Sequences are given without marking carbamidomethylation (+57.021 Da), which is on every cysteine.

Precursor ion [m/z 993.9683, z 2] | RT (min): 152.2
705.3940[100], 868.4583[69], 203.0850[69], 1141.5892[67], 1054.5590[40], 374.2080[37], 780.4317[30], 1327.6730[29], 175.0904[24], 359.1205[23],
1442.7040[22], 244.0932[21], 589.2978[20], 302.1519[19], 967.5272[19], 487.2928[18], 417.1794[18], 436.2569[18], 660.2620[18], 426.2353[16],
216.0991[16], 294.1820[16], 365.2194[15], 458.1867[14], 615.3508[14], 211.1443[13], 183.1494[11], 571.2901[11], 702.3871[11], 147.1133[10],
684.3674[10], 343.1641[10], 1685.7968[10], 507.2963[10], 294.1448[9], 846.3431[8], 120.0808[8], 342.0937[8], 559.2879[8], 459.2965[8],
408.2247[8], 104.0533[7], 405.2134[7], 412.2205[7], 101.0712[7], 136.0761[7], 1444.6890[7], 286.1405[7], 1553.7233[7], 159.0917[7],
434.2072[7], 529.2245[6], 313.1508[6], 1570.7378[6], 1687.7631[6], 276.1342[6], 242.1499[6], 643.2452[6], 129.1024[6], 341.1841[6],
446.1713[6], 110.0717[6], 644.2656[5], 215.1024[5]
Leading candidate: MAVDQDWSSVYPTAAAFK [very high, 99%]
PTMs: none | Monoisotopic mass: 1985.9193 Da | Precursor mass error: +1.4 ppm | Share of listed intensity explained: 72% | Bonds covered: 15 of 17 | Organism: Gallus gallus
Peak identities: 101.0712 -> Q immonium | 104.0533 -> M immonium | 120.0808 -> F immonium | 129.1024 -> y1-H2O | 136.0761 -> Y immonium | 147.1133 -> y1 | 159.0917 -> W immonium | 175.0904 -> a2 | 203.0850 -> b2 | 215.1024 -> int(VD) | 216.0991 -> int(DQ-CO) | 244.0932 -> int(DQ) | 286.1405 -> int(AVD) | 294.1820 -> y2 | 302.1519 -> b3 | 341.1841 -> int(PTAA) | 343.1641 -> int(VDQ) | 359.1205 -> int(DQD) | 365.2194 -> y3 | 412.2205 -> int(PTAAA) | 417.1794 -> b4 | 436.2569 -> y4 | 458.1867 -> int(VDQD) | 507.2963 -> y5 | 559.2879 -> int(PTAAAF) | 643.2452 -> b6-NH3 | 660.2620 -> b6 | 705.3940 -> y7 | 846.3431 -> b7 | 868.4583 -> y8 | 967.5272 -> y9 | 1054.5590 -> y10 | 1141.5892 -> y11 | 1327.6730 -> y12 | 1442.7040 -> y13 | 1553.7233 -> y14-NH3 | 1685.7968 -> y15

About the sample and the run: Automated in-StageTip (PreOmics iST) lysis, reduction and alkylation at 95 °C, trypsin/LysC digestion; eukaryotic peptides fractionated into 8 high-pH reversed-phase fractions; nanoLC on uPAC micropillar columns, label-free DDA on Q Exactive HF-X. Protease: trypsin. Dissociation method: HCD.